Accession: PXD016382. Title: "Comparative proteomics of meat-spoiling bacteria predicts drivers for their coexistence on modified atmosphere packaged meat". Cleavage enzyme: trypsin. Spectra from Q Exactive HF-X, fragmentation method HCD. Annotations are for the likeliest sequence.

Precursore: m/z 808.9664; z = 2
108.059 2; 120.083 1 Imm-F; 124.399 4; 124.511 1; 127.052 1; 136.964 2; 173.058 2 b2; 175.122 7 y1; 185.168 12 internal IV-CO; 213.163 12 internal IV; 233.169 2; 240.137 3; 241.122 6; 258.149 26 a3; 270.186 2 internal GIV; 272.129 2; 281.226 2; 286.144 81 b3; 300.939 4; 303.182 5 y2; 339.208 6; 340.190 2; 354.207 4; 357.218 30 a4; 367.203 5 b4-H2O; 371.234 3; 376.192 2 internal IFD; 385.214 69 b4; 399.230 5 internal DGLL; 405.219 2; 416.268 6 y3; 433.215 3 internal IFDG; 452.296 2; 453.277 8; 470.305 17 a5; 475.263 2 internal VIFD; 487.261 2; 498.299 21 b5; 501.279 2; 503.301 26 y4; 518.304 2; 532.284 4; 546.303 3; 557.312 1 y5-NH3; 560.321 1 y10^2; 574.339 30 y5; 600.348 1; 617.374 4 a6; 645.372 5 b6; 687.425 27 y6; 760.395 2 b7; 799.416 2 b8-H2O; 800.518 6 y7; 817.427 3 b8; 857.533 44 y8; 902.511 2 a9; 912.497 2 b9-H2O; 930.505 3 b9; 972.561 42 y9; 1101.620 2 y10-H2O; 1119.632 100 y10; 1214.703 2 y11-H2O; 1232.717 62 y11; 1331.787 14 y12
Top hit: N[Deamidated]GIVIFDGLLASLQR, probability 99%
Molecular formula: C73H121N19O22; Calculated mass: 1615.8934 Da; Mass error: +15.4 ppm; Explained intensity: 91%; Bonds covered: 13 of 14; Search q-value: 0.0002; Precursor neutral mass: 1615.918 Da